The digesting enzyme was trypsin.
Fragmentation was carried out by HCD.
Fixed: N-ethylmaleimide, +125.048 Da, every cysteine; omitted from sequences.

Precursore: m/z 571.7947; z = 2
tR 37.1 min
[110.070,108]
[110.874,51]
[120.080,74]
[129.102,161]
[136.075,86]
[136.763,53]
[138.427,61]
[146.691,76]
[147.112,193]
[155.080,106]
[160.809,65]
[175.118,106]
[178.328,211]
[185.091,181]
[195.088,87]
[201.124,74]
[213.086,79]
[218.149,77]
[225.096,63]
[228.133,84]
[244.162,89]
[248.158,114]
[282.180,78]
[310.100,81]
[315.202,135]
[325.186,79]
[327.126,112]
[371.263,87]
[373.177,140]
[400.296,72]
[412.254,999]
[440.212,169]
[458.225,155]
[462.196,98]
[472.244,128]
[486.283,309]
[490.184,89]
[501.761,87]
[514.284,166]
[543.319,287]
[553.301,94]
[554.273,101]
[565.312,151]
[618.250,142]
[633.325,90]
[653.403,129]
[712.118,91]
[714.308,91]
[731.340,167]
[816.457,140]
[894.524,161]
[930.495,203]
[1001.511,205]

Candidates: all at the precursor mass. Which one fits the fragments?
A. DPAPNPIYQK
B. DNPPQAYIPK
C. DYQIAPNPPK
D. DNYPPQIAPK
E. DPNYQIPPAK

It's E: DPNYQIPPAK. The b and y ions that match come to 4 for A, 5 for B, 3 for C, 6 for D and 13 for E.

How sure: very strong
Matched peaks:
y(1)-H2O: 129.102
imm Y: 136.075
y(1): 147.112
a(2): 185.091
y(2)-NH3: 201.124
b(2): 213.086
y(2): 218.149
b(3)-NH3: 310.100
y(3): 315.202
b(3): 327.126
y(4): 412.254
a(4): 462.196
b(4): 490.184
y(9) 2+: 514.284
b(5): 618.250
y(6): 653.403
b(6)-NH3: 714.308
b(6): 731.340
y(7): 816.457
y(8): 930.495